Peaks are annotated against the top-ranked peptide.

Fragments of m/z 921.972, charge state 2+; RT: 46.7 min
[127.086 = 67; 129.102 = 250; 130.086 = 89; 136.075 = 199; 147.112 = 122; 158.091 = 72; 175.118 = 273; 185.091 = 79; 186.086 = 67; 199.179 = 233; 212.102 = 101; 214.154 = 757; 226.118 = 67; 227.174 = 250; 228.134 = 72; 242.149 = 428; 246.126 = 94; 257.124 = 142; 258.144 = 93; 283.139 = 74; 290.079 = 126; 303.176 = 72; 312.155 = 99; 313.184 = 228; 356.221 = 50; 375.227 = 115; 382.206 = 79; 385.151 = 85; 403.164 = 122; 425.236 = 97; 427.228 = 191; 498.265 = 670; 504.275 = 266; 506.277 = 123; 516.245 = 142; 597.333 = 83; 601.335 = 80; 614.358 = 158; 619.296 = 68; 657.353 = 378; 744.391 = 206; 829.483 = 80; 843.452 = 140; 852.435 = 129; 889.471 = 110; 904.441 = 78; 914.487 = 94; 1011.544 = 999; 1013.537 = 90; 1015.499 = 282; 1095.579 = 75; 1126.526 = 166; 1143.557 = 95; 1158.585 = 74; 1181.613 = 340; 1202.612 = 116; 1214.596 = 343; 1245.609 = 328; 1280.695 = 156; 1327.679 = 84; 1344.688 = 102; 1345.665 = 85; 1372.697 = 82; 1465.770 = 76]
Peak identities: y1-H2O 129.102, y1-NH3 130.086, y1 147.112, a2 199.179, b2 227.174, int(AQG) 257.124, y2-H2O 258.144, int(PNA) 283.139, int(IAQ) 313.184, int(PNAV) 382.206, int(LEC[+57.0215]-H2O) 385.151, int(LEC[+57.0215]) 403.164, b4 516.245, y6 657.353, y7 744.391, y8 843.452, y10 1015.499, y11-NH3 1126.526, y11 1143.557, y12 1214.596, y13 1327.679
Peptide matches:
#1 LLEC[+57.0215]IAQGDVSPNAVEK (0.90)
Mods: carbamidomethylation on C4
Share of listed intensity explained: 32%
Backbone bonds with an ion: 9 of 16
Taxon: Phaeodactylum tricornutum
Neutral mass: 1841.929 Da
Order not fixed by the main ion series: E3-C4, G8-D9, P12-E16
Probable second peptide in the scan: DNSSGINEDEPSFGLGSNDSKPTIAGR (3+), giving y1 175.118, y3 303.176, y6 614.358, y8 829.483, y12 1202.612

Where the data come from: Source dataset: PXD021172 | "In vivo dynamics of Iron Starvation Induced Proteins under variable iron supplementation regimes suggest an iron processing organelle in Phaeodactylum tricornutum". The sample was prepared from Phaeodactylum tricornutum. Conditions of this sample: material: cells. The peptides result from digestion with trypsin. Data acquired on Q Exactive Plus.